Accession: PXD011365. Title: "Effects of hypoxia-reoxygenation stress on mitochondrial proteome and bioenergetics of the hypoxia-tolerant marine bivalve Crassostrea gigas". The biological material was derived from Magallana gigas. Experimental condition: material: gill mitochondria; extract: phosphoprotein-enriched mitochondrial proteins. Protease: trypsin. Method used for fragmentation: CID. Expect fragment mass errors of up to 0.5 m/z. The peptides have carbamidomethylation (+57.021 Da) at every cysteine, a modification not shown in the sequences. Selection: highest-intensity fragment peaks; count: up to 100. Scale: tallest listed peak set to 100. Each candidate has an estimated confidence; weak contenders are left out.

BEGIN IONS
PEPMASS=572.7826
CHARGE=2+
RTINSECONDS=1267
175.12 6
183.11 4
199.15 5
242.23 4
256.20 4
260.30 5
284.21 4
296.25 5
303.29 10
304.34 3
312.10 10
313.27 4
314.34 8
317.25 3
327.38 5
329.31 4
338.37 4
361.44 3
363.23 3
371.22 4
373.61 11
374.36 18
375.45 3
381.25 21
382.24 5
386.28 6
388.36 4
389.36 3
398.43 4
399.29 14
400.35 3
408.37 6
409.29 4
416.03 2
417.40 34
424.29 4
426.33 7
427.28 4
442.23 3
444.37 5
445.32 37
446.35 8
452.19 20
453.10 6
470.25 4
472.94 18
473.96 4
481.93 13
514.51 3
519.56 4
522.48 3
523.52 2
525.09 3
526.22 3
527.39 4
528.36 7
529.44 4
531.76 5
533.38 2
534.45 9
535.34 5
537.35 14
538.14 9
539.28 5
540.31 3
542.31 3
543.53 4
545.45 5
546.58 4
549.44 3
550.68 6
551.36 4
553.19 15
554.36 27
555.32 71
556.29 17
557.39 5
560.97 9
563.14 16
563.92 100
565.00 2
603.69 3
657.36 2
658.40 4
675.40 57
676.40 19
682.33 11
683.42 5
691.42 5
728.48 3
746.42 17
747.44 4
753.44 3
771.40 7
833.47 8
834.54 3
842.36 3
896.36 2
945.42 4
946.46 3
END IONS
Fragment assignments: 175.12 y1+, 183.11 b2+, 284.21 a3+, 303.29 y2+, 312.10 b3+, 371.22 a4+, 374.36 y3+, 375.45 y3+ 13C, 381.25 b4-H2O+, 399.29 b4+, 400.35 b4+ 13C, 417.40 y8++, 445.32 y4+, 446.35 y4+ 13C, 452.19 b5-H2O+, 470.25 b5+, 472.94 y9-H2O++, 481.93 y9++, 553.19 b6-H2O+, 563.92 p-H2O++, 657.36 y6-H2O+, 658.40 y6-NH3+, 675.40 y6+, 676.40 y6+ 13C, 682.33 b7-H2O+, 683.42 b7-H2O+ 13C, 728.48 y7-H2O+, 746.42 y7+, 747.44 y7+ 13C, 771.40 b8+, 833.47 y8+, 834.54 y8+ 13C, 842.36 b9+
Candidate: [Gln->pyro-Glu]-QAESATEAAKR
Probability: 0.99
Next best: none in contention
PTMs: cyclisation to pyroglutamate on the N-terminus; Elemental formula: C46H77N15O19; Precursor error: -1.2 ppm; Bond coverage: 8 of 10; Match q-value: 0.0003; Precursor neutral mass: 1143.551 Da; Residues whose order the peaks leave open: Q1-A2, T6-E7